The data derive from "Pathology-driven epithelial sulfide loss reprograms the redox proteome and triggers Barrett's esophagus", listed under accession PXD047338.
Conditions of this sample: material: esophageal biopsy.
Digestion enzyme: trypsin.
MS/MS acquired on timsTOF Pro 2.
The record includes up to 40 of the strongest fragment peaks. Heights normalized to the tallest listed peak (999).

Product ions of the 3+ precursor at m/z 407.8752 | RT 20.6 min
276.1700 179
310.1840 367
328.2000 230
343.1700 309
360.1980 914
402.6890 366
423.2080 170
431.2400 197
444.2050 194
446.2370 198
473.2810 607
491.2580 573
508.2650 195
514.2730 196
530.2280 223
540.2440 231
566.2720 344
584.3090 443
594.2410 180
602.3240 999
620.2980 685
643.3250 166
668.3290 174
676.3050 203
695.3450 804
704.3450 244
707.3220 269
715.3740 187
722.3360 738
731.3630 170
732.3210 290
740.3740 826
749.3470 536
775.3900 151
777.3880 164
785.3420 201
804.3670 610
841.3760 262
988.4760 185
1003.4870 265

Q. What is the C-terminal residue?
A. Arginine, R.

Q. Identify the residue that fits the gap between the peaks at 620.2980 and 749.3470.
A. The spacing of 129.0490 matches glutamate (E), whose residue mass is 129.0426.

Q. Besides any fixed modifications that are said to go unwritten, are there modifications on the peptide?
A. No.

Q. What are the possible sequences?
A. KAQYEEIANR (almost certain, 99%)

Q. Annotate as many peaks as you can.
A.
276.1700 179 ?
310.1840 367 b3-H2O+
328.2000 230 b3+
343.1700 309 y3-NH3+
360.1980 914 y3+
402.6890 366 ?
423.2080 170 b7-NH3++
431.2400 197 ?
444.2050 194 ?
446.2370 198 ?
473.2810 607 y4+
491.2580 573 b4+
508.2650 195 ?
514.2730 196 ?
530.2280 223 ?
540.2440 231 ?
566.2720 344 ?
584.3090 443 y5-H2O+
594.2410 180 ?
602.3240 999 y5+
620.2980 685 b5+
643.3250 166 ?
668.3290 174 ?
676.3050 203 ?
695.3450 804 ?
704.3450 244 ?
707.3220 269 ?
715.3740 187 ?
722.3360 738 ?
731.3630 170 y6+
732.3210 290 b6-NH3+
740.3740 826 ?
749.3470 536 b6+
775.3900 151 ?
777.3880 164 ?
785.3420 201 ?
804.3670 610 ?
841.3760 262 ?
988.4760 185 ?
1003.4870 265 ?

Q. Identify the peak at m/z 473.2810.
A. The annotation at m/z 473.2810 is y4+, which stands for the last 4 residues (IANR), charge 1+.

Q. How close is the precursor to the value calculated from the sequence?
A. From the calculated m/z, 407.8789, an error of -9.1 ppm follows.

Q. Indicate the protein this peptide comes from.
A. Keratin, type II cytoskeletal 5 (KRT5, P13647), residues 343 to 352.